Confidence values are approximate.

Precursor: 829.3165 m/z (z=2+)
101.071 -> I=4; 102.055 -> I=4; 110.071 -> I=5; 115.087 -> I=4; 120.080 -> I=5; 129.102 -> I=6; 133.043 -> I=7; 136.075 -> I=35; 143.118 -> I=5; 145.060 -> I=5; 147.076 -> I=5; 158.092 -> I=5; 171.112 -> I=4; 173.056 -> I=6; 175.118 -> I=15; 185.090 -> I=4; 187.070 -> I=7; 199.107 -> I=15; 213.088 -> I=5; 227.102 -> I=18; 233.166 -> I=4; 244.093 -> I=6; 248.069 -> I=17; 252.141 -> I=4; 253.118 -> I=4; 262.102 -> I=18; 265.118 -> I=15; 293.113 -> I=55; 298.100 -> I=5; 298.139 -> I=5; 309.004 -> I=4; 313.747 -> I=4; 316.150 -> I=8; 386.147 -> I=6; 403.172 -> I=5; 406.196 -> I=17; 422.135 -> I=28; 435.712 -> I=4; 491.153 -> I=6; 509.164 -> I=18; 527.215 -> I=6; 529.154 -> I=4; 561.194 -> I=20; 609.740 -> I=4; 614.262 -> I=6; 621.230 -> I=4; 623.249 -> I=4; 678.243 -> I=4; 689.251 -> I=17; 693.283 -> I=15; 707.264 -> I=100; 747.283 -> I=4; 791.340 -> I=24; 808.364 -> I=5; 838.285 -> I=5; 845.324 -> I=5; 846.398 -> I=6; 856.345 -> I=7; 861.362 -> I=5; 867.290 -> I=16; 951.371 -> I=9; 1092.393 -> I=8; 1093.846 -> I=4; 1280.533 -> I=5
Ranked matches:
1. YELC[+57.0215]GPAC[+57.0215]PTSC[+57.0215]N[+0.9840]GA, very high, 99%
PTMs: carbamidomethylation on C4, carbamidomethylation on C8, carbamidomethylation on C12 and deamidation on N13 | Calculated monoisotopic mass: 1656.6218 Da | Mass error: -2.0 ppm | Backbone bonds with an ion: 10 of 14 | Source protein: IgGFc-binding protein (FCGBP, Q9Y6R7) | Species: Homo sapiens | Neutral mass: 1656.618 Da | Residues the ladder does not order: Y1-E2, P6-A7, P9-T10, G14-A15
Peak identities:
101.071 -> I=4 [n/a]; 102.055 -> I=4 [immonium E]; 110.071 -> I=5 [n/a]; 115.087 -> I=4 [n/a]; 120.080 -> I=5 [n/a]; 129.102 -> I=6 [n/a]; 133.043 -> I=7 [immonium C(cam)]; 136.075 -> I=35 [immonium Y]; 143.118 -> I=5 [n/a]; 145.060 -> I=5 [int N[+0.9840]G-CO]; 147.076 -> I=5 [y2]; 158.092 -> I=5 [n/a]; 171.112 -> I=4 [int PT-CO]; 173.056 -> I=6 [int N[+0.9840]G]; 175.118 -> I=15 [n/a]; 185.090 -> I=4 [n/a]; 187.070 -> I=7 [n/a]; 199.107 -> I=15 [int PT]; 213.088 -> I=5 [n/a]; 227.102 -> I=18 [n/a]; 233.166 -> I=4 [n/a]; 244.093 -> I=6 [y3-H2O]; 248.069 -> I=17 [int SC[+57.0215]]; 252.141 -> I=4 [n/a]; 253.118 -> I=4 [n/a]; 262.102 -> I=18 [y3]; 265.118 -> I=15 [a2]; 293.113 -> I=55 [b2]; 298.100 -> I=5 [n/a]; 298.139 -> I=5 [n/a]; 309.004 -> I=4 [n/a]; 313.747 -> I=4 [n/a]; 316.150 -> I=8 [n/a]; 386.147 -> I=6 [int C[+57.0215]GPA]; 403.172 -> I=5 [n/a]; 406.196 -> I=17 [b3]; 422.135 -> I=28 [y4]; 435.712 -> I=4 [n/a]; 491.153 -> I=6 [y5-H2O]; 509.164 -> I=18 [y5]; 527.215 -> I=6 [n/a]; 529.154 -> I=4 [n/a]; 561.194 -> I=20 [int PTSC[+57.0215]N[+0.9840]]; 609.740 -> I=4 [n/a]; 614.262 -> I=6 [int PAC[+57.0215]PTS]; 621.230 -> I=4 [n/a]; 623.249 -> I=4 [b5]; 678.243 -> I=4 [n/a]; 689.251 -> I=17 [y7-H2O]; 693.283 -> I=15 [n/a]; 707.264 -> I=100 [y7]; 747.283 -> I=4 [n/a]; 791.340 -> I=24 [b7]; 808.364 -> I=5 [n/a]; 838.285 -> I=5 [n/a]; 845.324 -> I=5 [n/a]; 846.398 -> I=6 [n/a]; 856.345 -> I=7 [n/a]; 861.362 -> I=5 [n/a]; 867.290 -> I=16 [y8]; 951.371 -> I=9 [b8]; 1092.393 -> I=8 [y11]; 1093.846 -> I=4 [n/a]; 1280.533 -> I=5 [n/a]

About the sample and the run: Source species: Homo sapiens. The sample: material: colorectal tissue, microdissected cells (FFPE); clinical group: normal mucosa. Precursors were fragmented using HCD.